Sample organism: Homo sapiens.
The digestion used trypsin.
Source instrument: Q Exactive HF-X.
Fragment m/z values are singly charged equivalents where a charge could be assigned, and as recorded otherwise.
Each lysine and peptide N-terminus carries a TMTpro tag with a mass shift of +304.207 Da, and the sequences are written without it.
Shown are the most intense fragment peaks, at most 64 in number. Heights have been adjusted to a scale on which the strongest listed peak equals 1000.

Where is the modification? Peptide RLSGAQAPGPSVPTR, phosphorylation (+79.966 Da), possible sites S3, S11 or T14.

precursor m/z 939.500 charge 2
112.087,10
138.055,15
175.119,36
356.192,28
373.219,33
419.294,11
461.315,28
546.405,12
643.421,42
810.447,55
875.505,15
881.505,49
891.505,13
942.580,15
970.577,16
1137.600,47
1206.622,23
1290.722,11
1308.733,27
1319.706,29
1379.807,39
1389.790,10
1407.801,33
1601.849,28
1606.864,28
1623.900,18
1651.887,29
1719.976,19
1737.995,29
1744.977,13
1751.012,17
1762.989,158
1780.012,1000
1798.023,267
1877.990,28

The site is S3, that is, RLS(+79.97)GAQAPGPSVPTR. Judged by y8 at 810.447 and y12 at 1137.600, the fit is to S3 and not to S11. A fit to y3 at 373.219, y8 at 810.447 and y12 at 1137.600 is obtained with S3 and not with T14.

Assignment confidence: almost certain
Identified fragments: 112.087 [immonium R-NH3] | 175.119 [y1] | 356.192 [y3-NH3] | 373.219 [y3] | 461.315 [b1] | 546.405 [a2] | 643.421 [b3-H3PO4] | 810.447 [y8] | 970.577 [b7-H3PO4] | 1137.600 [y12] | 1206.622 [y13-H3PO4] | 1308.733 [b11-H3PO4] | 1319.706 [y14-H3PO4] | 1407.801 [b12-H3PO4] | 1877.990 [parent]